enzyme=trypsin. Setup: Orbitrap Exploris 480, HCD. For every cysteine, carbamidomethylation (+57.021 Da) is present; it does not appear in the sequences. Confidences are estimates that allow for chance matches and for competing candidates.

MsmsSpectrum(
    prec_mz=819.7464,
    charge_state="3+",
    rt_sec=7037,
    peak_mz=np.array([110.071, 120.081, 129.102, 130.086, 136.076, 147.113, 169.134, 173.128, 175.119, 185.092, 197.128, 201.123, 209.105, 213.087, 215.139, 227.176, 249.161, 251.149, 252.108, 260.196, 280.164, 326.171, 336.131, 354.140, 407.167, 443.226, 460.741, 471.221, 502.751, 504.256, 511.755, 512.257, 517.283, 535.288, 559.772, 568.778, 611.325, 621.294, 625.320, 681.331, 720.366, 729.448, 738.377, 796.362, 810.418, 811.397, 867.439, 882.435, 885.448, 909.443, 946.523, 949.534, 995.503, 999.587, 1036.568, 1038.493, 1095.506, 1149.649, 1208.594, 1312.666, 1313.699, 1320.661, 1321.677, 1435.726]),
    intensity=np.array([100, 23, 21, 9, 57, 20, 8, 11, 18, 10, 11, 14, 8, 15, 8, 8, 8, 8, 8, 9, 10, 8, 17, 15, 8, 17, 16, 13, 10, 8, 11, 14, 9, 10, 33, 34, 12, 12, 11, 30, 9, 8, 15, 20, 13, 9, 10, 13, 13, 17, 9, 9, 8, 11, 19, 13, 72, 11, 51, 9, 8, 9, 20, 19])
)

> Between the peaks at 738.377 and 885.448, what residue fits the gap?
Peak-to-peak difference 147.071; matches phenylalanine (F), residue mass 147.068.

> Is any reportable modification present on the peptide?
No, nothing to report.

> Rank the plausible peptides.
ESHATLVFHNLLGEIDQQYSR
ID confidence: near certain, 99%
Alternatives: none close

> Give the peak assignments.
110.071  imm(H)
120.081  imm(F)
136.076  imm(Y)
175.119  y1
197.128  int(TL-H2O)
209.105  int(HA)
215.139  int(TL)
227.176  int(LL)
252.108  int(HN)
336.131  b3-H2O
354.140  b3
407.167  b4-H2O
443.226  b8 2+
502.751  b9-H2O 2+
511.755  b9 2+
512.257  b9 2+ 13C
559.772  b10-H2O 2+
568.778  b10 2+
621.294  b6-H2O
625.320  b11 2+
681.331  y5
720.366  b7-H2O
738.377  b7
796.362  y6
867.439  b8-H2O
885.448  b8
909.443  y7
1038.493  y8
1095.506  y9
1208.594  y10
1321.677  y11
1435.726  y12
Probably mixed in: EPVYLSGYGVELAIK, charge 2, m/z 819.44; its peaks: y1 147.113, y2 260.196, b3 326.171, y7 729.448, y9 949.534, y10 1036.568, y11 1149.649